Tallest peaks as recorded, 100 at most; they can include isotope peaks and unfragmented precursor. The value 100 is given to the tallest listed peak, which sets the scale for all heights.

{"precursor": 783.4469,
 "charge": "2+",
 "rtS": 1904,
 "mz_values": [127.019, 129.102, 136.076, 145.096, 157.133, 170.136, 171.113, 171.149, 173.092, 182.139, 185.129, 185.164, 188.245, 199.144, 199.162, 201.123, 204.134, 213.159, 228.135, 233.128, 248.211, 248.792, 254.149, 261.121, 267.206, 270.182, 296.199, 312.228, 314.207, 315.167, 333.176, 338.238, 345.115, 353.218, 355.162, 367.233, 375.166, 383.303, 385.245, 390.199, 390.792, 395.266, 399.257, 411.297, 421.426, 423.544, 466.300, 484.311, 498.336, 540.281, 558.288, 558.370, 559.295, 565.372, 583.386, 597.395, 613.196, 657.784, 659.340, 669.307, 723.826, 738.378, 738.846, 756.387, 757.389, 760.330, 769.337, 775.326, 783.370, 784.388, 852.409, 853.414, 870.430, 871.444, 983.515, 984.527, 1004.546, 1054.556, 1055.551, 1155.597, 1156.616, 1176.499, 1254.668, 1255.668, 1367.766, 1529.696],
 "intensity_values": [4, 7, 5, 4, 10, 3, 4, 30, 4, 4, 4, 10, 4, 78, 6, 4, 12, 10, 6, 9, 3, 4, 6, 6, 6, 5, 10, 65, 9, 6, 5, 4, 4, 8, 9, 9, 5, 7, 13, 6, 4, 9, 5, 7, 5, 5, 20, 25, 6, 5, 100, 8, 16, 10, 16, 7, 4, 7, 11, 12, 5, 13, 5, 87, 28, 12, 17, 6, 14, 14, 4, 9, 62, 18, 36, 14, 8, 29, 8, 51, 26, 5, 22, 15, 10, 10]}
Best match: VVLVTAINPTPAGEGK
Estimated confidence: confident, 99%
Theoretical neutral mass: 1564.8825 Da
Cleavages seen: 12 of 15
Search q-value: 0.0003
Observed mass: 1564.879 Da
Residues the ladder does not order: P11-A12, G15-K16
What each peak is: y6 558.29; y8 756.39; b2 199.14; b3 312.23; y9 870.43; y12 1155.60; y10 983.52; a2 171.15; y11 1054.56; y8 isotope 757.39; y13 1254.67; y6 isotope 559.30; b6 583.39; y13 isotope 1255.67; y10 isotope 984.53; int(LVTA) 385.25; y8-H2O 738.38; y2 204.13; y7 659.34; int(AI-CO) 157.13; b6-H2O 565.37; int(VL) 213.16; y14 1367.77; int(VL-CO) 185.16; int(LVT-H2O) 296.20; int(PAGE) 355.16; y9-NH3 853.41; int(LVT) 314.21; y11 isotope 1055.55; y1-H2O 129.10; a4 383.30; b4 411.30; y3-H2O 315.17; int(IN) 228.14; y4 390.20; y6-H2O 540.28; y3 333.18; int(VT) 201.12; int(TA-CO) 145.10; int(AI) 185.13; int(TA) 173.09

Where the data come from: The proteins had been digested by trypsin. MS instrument: Q Exactive HF | fragmentation: HCD.